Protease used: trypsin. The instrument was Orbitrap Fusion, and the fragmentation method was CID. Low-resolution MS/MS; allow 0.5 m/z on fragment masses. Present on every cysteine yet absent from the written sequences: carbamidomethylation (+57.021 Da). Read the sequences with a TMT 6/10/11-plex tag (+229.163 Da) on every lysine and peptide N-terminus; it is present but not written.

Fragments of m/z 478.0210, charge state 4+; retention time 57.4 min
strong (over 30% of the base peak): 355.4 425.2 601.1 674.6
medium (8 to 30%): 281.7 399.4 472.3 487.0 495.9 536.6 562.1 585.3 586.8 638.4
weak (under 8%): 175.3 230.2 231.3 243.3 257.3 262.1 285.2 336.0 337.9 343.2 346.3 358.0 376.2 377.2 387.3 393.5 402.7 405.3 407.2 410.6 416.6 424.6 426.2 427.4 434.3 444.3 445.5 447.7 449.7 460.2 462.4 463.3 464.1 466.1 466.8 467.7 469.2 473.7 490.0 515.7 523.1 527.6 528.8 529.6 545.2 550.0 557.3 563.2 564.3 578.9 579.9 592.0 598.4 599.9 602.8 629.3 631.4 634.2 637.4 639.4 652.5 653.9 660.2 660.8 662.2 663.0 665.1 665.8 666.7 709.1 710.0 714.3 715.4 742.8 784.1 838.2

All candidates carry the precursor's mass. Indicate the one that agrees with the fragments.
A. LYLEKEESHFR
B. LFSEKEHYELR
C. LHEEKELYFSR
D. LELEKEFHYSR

D, peptide LELEKEFHYSR. Looking at matched b and y ions, we get 9 for A, 13 for B, 11 for C and 24 for D.

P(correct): 99%
Annotation: 262.1: y2; 281.7: y4^2+; 355.4: y5^2+; 399.4: y7^3+; 425.2: y3; 426.2: y3 isotope; 444.3: a2; 472.3: b2; 495.9: b8^3+; 536.6: b5^2+; 562.1: y4; 563.2: y4 isotope; 585.3: b3; 598.4: y7^2+; 601.1: b6^2+; 674.6: b7^2+; 709.1: y5; 714.3: b4; 715.4: b4 isotope